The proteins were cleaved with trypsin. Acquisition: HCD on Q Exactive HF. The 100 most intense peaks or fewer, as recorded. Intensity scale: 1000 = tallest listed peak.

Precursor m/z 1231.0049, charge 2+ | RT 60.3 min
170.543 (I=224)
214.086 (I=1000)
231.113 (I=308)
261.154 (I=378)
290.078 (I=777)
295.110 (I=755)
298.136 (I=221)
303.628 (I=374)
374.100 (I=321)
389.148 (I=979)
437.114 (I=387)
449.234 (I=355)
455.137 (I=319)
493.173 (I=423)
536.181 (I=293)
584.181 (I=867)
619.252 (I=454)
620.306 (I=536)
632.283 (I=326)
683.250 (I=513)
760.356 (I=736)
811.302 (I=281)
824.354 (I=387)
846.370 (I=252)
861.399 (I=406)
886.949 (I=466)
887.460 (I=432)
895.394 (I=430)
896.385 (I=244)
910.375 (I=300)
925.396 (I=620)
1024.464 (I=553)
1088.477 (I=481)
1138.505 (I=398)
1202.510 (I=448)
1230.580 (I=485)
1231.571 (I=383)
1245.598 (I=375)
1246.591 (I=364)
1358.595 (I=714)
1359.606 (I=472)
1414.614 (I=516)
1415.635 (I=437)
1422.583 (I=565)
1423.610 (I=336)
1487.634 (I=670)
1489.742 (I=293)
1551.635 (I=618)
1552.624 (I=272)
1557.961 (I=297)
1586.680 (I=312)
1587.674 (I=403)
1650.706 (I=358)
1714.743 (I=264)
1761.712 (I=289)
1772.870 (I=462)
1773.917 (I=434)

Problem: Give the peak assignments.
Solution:
- b2-CH4SO, 231.113
- y2, 261.154
- b2, 295.110
- int. C[Carbamidomethyl]EV, 389.148
- int. M[Oxidation]C[Carbamidomethyl]E, 437.114
- y4, 449.234
- b3, 455.137
- int. M[Oxidation]C[Carbamidomethyl]EV, 536.181
- b4, 584.181
- b5-CH4SO, 619.252
- y6, 620.306
- b5, 683.250
- y8-CH4SO, 760.356
- b6, 811.302
- y8, 824.354
- y9-CH4SO, 861.399
- b7, 910.375
- y9, 925.396
- y10-CH4SO, 1024.464
- y10, 1088.477
- y11-CH4SO, 1138.505
- y11, 1202.510
- y13-CH4SO, 1358.595
- y13-CH4SO iso1, 1359.606
- y13, 1422.583
- y14-CH4SO, 1487.634
- y14, 1551.635
- y15, 1650.706
- y16-NH3, 1761.712

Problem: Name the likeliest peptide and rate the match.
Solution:
1. FM[Oxidation]C[Carbamidomethyl]EVQVEGYNYTGM[Oxidation]GNSTNK, probability 99%

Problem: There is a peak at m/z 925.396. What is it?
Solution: At m/z 925.396: y9, corresponding to the last 9 residues (TGMGNSTNK), charge 1+.

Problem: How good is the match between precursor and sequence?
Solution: Referenced to the computed m/z of 1231.0089, the error is -3.2 ppm.